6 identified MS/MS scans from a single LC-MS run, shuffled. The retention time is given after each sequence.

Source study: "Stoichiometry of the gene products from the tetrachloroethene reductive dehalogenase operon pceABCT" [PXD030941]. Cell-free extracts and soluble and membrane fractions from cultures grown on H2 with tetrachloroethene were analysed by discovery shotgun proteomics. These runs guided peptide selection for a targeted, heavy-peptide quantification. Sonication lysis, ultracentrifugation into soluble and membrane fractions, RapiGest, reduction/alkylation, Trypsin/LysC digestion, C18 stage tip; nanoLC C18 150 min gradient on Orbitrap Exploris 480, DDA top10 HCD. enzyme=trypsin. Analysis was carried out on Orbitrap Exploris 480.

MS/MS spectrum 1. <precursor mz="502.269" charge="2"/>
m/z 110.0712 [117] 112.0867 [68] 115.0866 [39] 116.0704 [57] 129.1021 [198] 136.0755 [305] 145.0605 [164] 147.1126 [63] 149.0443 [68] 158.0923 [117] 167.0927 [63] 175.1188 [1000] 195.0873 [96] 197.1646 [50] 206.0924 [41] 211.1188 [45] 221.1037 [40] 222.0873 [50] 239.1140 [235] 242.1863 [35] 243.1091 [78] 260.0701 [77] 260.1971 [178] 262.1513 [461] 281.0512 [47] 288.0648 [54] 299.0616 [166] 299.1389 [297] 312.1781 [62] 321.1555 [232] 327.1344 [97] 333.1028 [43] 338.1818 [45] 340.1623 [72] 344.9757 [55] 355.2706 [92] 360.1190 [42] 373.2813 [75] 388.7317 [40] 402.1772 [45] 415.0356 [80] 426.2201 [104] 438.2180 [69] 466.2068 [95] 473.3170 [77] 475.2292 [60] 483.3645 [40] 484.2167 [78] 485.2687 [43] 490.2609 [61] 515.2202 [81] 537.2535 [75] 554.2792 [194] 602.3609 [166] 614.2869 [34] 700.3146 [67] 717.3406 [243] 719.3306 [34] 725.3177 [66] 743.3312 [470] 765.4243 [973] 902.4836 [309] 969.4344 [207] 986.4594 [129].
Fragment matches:
ion	m/z
y1	175.1188
y4	473.3170
y5	602.3609
y6	765.4243
y7	902.4836
b2	239.1140
b3	402.1772
y1-NH3	158.0923
b2-H2O	221.1037
a2	211.1188
imm. H	110.0712
imm. R-NH3	112.0867
imm. Y	136.0755
First choice: THYEAVKR (99%)
Retention time: 28.0 min

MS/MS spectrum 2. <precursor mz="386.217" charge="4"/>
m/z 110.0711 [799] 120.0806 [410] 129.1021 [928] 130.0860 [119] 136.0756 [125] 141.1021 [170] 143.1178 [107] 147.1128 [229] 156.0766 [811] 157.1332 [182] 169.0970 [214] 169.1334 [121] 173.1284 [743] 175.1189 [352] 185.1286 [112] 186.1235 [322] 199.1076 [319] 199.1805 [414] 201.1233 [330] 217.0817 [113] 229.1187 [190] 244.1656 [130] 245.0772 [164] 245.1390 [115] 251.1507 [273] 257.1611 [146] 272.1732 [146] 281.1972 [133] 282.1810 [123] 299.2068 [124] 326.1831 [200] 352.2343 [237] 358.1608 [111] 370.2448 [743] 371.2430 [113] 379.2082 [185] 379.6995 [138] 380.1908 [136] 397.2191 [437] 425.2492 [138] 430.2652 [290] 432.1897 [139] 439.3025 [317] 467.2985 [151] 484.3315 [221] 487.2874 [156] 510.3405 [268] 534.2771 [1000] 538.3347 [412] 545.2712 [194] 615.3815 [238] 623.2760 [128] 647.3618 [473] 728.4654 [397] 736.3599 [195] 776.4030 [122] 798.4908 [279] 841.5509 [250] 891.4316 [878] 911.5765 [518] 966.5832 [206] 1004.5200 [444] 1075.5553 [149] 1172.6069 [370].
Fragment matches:
ion	m/z
y1	156.0766
y3	326.1831
y4	397.2191
y5	534.2771
y6	647.3618
y7	776.4030
y8	891.4316
y9	1004.5200
y10	1075.5553
y11	1172.6069
b3	257.1611
b4	370.2448
b5	467.2985
b6	538.3347
y2-H2O	251.1507
y4-H2O	379.2082
y7-H2O^2+	379.6995
b3-H2O^2+	120.0806
b4-H2O	352.2343
a5	439.3025
a6	510.3405
int PA-CO	141.1021
int AL-CO	157.1332
int PA	169.0970
int AL	185.1286
int GK	186.1235
int LD-CO	201.1233
int DE-CO	217.0817
int LD	229.1187
int DE	245.0772
int LPA	282.1810
int GKL	299.2068
int LDE	358.1608
int EIH	380.1908
imm. H	110.0711
First choice: AGKLPALDEIHAGLH (99%)
Retention time: 55.7 min

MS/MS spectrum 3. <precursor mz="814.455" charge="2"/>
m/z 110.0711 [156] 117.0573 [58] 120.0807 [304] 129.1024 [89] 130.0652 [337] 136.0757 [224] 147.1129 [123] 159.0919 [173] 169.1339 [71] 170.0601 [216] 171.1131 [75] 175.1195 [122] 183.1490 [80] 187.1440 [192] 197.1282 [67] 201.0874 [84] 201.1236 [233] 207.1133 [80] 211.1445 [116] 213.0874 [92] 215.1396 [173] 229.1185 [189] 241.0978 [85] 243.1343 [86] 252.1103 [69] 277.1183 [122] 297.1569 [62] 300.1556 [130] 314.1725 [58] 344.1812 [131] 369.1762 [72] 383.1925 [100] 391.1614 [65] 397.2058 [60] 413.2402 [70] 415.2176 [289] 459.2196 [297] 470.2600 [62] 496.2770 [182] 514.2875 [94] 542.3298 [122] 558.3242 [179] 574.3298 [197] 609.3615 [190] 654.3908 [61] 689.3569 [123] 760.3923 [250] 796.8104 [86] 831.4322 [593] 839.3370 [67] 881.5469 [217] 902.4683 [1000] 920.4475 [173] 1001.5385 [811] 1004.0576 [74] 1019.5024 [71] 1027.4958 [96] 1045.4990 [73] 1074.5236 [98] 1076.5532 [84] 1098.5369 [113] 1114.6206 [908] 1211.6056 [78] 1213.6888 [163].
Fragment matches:
ion	m/z
y1	175.1195
y6	574.3298
y7	689.3569
y8	760.3923
y9	831.4322
y10	902.4683
y11	1001.5385
y12	1114.6206
y13	1213.6888
b2	215.1396
b3	344.1812
b4	415.2176
b5	514.2875
b2-H2O	197.1282
b4-H2O	397.2058
b5-H2O	496.2770
b6-H2O	609.3615
a2	187.1440
int AV	171.1131
int EA	201.0874
int IE	243.1343
int EAV	300.1556
int IEA	314.1725
int IEAV	413.2402
First choice: TIEAVLVAAADAVSAAR (99%)
Retention time: 76.4 min

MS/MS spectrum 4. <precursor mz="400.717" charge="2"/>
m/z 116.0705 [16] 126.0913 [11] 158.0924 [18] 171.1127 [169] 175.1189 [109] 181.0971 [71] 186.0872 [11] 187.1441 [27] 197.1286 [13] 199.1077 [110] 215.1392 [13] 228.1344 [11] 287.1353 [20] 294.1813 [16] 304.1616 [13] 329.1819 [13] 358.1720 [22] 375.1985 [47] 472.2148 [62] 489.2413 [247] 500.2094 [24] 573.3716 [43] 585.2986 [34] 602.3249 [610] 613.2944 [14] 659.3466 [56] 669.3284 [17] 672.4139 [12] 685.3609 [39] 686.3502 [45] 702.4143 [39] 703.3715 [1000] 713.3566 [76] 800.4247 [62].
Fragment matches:
ion	m/z
y1	175.1189
y2	304.1616
y3	375.1985
y4	489.2413
y5	602.3249
y6	703.3715
b2	199.1077
y1-NH3	158.0924
y2-NH3	287.1353
y3-NH3	358.1720
y4-NH3	472.2148
y5-NH3	585.2986
y6-H2O	685.3609
y6-NH3	686.3502
b2-H2O	181.0971
b3-H2O	294.1813
a2	171.1127
p	800.4247
int NA	186.0872
int TL-CO	187.1441
int TL-H2O	197.1286
int TL	215.1392
int LN	228.1344
int TLN	329.1819
First choice: PTLNAER (99%)
Retention time: 52.4 min

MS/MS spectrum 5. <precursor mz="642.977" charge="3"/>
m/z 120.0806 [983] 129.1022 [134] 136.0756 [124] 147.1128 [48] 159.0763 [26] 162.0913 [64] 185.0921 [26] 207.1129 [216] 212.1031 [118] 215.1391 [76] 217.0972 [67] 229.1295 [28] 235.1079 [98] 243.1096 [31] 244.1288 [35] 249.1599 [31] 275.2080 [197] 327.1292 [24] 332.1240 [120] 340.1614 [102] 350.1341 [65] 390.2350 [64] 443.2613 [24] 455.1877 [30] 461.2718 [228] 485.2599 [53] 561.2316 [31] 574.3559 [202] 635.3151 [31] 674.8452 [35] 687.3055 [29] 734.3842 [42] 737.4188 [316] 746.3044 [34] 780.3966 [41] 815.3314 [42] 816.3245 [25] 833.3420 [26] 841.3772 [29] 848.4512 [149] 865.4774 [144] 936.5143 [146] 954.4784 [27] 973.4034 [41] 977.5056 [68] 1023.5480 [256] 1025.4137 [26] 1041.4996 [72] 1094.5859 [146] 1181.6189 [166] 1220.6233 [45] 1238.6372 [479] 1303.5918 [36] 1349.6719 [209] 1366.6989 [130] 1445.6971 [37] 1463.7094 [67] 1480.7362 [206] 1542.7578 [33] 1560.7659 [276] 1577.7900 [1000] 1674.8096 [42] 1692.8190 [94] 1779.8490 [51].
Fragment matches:
ion	m/z
y1	147.1128
y2	275.2080
y3	390.2350
y4	461.2718
y5	574.3559
y6	737.4188
y7	865.4774
y8	936.5143
y9	1023.5480
y10	1094.5859
y11	1181.6189
y12	1238.6372
y13	1366.6989
y14	1480.7362
y15	1577.7900
y16	1692.8190
y17	1779.8490
b2	235.1079
b3	350.1341
b5	561.2316
b7	746.3044
b8	833.3420
y1-H2O	129.1022
y4-H2O	443.2613
y7-NH3	848.4512
y12-H2O	1220.6233
y13-NH3	1349.6719
y13-H2O^2+	674.8452
y14-NH3	1463.7094
y15-NH3	1560.7659
y15-H2O^2+	780.3966
y16-H2O	1674.8096
b2-H2O	217.0972
b3-H2O	332.1240
b8-H2O	815.3314
b10-H2O	973.4034
a2	207.1129
int SA	159.0763
int PN	212.1031
int NQ	243.1096
int DK	244.1288
int DPN	327.1292
int PNQ	340.1614
int DPNQ	455.1877
imm. F	120.0806
imm. Y	136.0756
First choice: FSDPNQGSASAQYIADKK (99%)
Retention time: 45.5 min

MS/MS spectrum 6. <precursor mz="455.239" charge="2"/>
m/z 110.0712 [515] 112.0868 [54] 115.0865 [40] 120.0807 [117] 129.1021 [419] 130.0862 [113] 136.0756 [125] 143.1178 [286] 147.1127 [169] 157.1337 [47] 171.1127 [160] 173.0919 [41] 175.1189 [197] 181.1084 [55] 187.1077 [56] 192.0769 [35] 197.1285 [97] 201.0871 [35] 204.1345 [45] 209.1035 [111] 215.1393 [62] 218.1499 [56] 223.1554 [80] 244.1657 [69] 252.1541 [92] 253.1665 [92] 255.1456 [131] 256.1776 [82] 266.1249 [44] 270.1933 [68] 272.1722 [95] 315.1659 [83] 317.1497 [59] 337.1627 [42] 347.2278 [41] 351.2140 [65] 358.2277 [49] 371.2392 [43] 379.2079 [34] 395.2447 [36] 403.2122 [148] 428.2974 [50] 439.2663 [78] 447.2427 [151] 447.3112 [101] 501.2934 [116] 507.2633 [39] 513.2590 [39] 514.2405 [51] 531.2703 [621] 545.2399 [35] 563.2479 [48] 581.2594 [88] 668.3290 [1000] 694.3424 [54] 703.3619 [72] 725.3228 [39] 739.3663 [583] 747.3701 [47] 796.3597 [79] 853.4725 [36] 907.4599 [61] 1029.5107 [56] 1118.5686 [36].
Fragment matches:
ion	m/z
y1	175.1189
y2	272.1722
y3	403.2122
y4	531.2703
y5	668.3290
y6	739.3663
b2	171.1127
b4	379.2079
b5	507.2633
y2-NH3	255.1456
y4-H2O	513.2590
y4-NH3	514.2405
a2	143.1178
a4	351.2140
int AH-CO	181.1084
int AH	209.1035
int HQ	266.1249
int AHQ	337.1627
imm. H	110.0712
imm. R-NH3	112.0868
First choice: GLAHQMPR (99%)
Retention time: 36.5 min